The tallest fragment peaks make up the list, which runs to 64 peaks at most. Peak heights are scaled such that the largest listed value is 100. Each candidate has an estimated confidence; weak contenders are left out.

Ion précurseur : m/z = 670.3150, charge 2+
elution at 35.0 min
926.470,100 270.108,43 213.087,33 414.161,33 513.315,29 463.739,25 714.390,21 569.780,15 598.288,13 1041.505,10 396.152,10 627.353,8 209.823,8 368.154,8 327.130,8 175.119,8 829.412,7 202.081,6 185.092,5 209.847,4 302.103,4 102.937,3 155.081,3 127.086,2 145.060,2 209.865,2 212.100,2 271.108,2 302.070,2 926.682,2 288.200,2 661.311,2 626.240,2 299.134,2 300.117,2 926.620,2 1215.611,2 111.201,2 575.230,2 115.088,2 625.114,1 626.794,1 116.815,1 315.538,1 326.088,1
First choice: SGGPDPDSNPQLR 99%
Formula: C54H86N18O22
Calculated mass: 1338.6164 Da
Error: -0.7 ppm
Matched intensity: 89%
Bonds covered: 11 of 12
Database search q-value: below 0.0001
Protein match: Probable transcriptional regulatory protein BSQ49_08310 (BSQ49_08310, A0A3Q8CDT0)
Residues: 38-50
Organism: Liquorilactobacillus hordei
Neutral mass: 1338.615 Da
Order not shown by the fragments: P10-Q11
Ions assigned:
- 127.086: int. GP-CO
- 145.060: b2
- 155.081: int. GP
- 175.119: y1
- 185.092: int. PD-CO
- 202.081: b3
- 212.100: int. NP
- 213.087: int. PD
- 270.108: int. GPD
- 288.200: y2
- 299.134: b4
- 300.117: int. PDS
- 327.130: int. GGPD
- 396.152: b5-H2O
- 414.161: b5
- 463.739: y8++
- 513.315: y4
- 569.780: y10++
- 598.288: y11++
- 626.240: b7
- 626.794: y12++
- 627.353: y5
- 661.311: parent-H2O++
- 714.390: y6
- 829.412: y7
- 926.470: y8
- 1041.505: y9

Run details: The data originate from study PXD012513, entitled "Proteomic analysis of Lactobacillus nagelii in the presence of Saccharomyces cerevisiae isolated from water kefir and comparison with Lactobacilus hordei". The sample: organism: Liquorilactobacillus hordei; strain: TMW 1.1822; material: whole culture cells; treatment: none (single culture); time: 10 hour; medium: water kefir medium. Proteins were digested with trypsin. Instrument: Q Exactive HF; fragmentation: HCD.